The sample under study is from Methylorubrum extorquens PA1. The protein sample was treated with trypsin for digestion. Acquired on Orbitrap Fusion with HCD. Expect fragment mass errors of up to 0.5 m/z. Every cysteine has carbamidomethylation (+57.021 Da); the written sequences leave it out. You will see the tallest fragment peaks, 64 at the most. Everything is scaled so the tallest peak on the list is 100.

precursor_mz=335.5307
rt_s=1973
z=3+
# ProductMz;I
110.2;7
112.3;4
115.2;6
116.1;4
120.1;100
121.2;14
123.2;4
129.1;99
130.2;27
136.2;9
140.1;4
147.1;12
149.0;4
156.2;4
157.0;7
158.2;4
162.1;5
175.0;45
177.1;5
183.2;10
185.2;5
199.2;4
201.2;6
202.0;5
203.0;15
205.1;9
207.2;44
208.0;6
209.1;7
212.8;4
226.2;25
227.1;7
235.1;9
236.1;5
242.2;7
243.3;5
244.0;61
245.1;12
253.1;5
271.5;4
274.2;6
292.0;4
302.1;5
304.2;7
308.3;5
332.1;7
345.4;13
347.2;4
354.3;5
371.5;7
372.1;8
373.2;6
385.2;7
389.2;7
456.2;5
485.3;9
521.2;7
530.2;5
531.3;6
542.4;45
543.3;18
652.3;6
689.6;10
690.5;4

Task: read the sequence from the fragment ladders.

Precursor record: m/z 335.5307 | charge 3+ | neutral mass 1003.570 Da.

The y ladder begins at 19.018 (water plus a proton) and is read from the C-terminus:
y1 147.1: +128.1 = K/Q
y2 244.0: +96.9 = P
y3 372.1: +128.1 = K/Q
y4 485.3: +113.2 = L/I
y5 542.4: +57.1 = G
y6 689.6: +147.2 = F
How far from the last y ion to MH+? 315.0 = a gap that may be E + W (this step gives no order)

Together the steps give {315.0}FGL(K/Q)P(K/Q), with each open stretch written as its mass. L = Leu or Ile.

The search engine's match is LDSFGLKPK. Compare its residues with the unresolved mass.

Gap 315.0 -> LDS (315.143)
Total: 1003.570 Da calculated, 1003.570 Da from the precursor.

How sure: 99%
Identified fragments:
immonium F	120.1
y1-H2O	129.1
y1	147.1
y2-H2O	226.2
y2	244.0
y6++	345.4
y3	372.1
y4	485.3
y5	542.4
y5 isotope	543.3
y6	689.6
y6 isotope	690.5